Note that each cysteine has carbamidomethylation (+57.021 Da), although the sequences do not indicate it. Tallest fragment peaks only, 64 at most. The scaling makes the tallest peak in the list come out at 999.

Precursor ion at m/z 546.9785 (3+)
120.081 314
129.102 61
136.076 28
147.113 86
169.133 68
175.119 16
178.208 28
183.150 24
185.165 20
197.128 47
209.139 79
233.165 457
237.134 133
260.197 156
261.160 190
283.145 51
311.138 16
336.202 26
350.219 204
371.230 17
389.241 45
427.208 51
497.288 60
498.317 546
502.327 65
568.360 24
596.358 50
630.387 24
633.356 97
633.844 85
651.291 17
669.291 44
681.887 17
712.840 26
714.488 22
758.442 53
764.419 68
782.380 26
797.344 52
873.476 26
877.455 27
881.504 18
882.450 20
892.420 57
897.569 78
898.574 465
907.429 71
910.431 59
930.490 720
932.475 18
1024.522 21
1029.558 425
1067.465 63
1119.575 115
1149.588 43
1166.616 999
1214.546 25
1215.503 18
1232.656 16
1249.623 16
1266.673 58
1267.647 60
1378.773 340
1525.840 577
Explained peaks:
- y1, 147.113
- y2, 260.197
- y3, 389.241
- y4, 502.327
- y5, 630.387
- y6, 758.442
- y7, 873.476
- y8, 930.490
- y9, 1029.558
- y10, 1166.616
- y11(2+), 633.356
- y12, 1378.773
- y13, 1525.840
- b2, 261.160
- b8, 881.504
- y1-H2O, 129.102
- y3-H2O, 371.230
- y10-NH3, 1149.588
- a2, 233.165
- internal VH-CO, 209.139
- internal VH, 237.134
- internal VHV, 336.202
- internal LVH, 350.219
- internal FLVH, 497.288
- imm(F), 120.081
Interpretation: LFLVHVGDQQLELK - confident
Chemical formula: C76H123N19O21 | Intensity explained: 67% | Protein: DNA damage-binding protein 1 (LOC113492460, A0A7E5VBV3) | Protein positions: 519-532 | Taxon: Trichoplusia ni

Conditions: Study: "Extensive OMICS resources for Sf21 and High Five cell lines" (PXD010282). Species listed for the study: Spodoptera frugiperda and Trichoplusia ni. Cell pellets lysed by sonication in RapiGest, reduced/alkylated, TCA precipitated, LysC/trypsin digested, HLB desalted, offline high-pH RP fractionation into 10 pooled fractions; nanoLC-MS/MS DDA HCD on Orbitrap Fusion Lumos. Protease used: trypsin. Note that fragments of known charge are reported as if singly charged.